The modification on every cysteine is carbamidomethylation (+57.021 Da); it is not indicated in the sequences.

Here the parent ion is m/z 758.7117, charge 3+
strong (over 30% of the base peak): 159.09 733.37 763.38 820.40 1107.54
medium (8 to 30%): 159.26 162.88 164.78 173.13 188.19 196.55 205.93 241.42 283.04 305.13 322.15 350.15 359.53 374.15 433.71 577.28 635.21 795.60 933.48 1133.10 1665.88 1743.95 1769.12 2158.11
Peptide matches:
* WYVQGVTSFVSSLGCNTLQK, 90%
Modifications: only the fixed ones; Error: -0.8 ppm; Bond coverage: 7 of 19; From protein: Proproteinase E-like (LOC115591486, A0A671WL09); Observed mass: 2273.113 Da; Stretches of unproven order: W1-Y2, V3-Q4, G5-V6, T7-V10, C15-K20
Peak assignments: 820.40 [y(7)], 1107.54 [y(10)], 733.37 [b(6)], 159.09 [imm. W], 763.38 [y(6)], 933.48 [y(8)], 322.15 [a(2)], 350.15 [b(2)], 577.28 [b(4)]

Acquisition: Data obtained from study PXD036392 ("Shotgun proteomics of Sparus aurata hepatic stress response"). The sample originates from Sparus aurata. Protease: trypsin. The instrument in this experiment was Q Exactive.